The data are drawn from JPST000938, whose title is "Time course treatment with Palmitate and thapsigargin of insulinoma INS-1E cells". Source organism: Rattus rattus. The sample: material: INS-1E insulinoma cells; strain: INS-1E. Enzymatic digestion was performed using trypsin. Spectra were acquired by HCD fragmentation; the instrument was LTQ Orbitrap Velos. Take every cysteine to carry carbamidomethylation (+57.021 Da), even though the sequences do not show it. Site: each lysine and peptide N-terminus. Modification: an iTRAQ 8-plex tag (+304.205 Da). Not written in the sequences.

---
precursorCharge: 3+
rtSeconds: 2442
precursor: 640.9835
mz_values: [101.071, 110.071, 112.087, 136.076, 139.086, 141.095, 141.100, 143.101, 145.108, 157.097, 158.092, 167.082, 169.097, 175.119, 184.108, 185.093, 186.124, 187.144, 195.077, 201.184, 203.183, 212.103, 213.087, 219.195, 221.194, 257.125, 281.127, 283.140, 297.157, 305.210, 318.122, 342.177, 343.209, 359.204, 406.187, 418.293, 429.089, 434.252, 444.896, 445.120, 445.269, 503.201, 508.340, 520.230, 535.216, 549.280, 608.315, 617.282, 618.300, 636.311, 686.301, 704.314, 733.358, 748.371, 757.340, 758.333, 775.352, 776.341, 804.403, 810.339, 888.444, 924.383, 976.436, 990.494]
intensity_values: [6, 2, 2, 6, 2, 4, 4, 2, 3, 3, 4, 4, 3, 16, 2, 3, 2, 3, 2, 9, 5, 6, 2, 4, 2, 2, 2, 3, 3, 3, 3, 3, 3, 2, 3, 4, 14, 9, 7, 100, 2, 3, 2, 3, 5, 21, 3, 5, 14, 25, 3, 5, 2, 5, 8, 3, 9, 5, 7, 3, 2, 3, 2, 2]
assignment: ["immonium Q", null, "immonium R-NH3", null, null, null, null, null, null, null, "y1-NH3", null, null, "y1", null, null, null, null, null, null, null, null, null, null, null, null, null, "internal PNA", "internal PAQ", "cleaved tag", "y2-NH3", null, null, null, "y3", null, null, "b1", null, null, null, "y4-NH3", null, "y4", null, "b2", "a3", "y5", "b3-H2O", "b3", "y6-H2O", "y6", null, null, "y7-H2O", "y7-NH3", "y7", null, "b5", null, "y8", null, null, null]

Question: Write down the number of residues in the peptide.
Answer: It has 15 residues.

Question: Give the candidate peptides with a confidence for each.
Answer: EDSPAQTLASPNACR (99%)